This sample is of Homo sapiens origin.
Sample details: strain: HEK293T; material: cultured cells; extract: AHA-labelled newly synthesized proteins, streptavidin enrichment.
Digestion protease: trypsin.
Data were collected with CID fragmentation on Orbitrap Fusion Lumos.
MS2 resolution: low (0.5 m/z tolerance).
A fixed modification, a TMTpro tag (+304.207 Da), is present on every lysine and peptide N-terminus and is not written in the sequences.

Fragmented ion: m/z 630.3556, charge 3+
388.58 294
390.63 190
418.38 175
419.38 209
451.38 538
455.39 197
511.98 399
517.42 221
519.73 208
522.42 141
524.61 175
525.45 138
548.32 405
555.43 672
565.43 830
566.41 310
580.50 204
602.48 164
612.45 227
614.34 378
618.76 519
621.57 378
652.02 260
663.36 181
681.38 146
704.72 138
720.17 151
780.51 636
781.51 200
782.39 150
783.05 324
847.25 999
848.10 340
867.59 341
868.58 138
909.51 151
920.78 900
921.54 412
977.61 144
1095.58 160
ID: FQTIDLSPFLFTR - 99%
Elemental formula: C84[13C]7H138N18[15N]2O23
Mass error: +1.6 ppm
Intensity explained: 30%
Protein match: FAD-dependent oxidoreductase domain-containing protein 1 (FOXRED1, Q96CU9)
Protein positions: 461-473
Fragment matches: {"b7^2": 555.43, "y6": 780.51, "y9^2": 548.32, "b6^2": 511.98, "y7": 867.59, "b2": 580.50, "y6 isotope": 781.51, "y6^2": 390.63, "b3-H2O": 663.36, "y9": 1095.58, "b5": 909.51, "b3": 681.38, "y7 isotope": 868.58}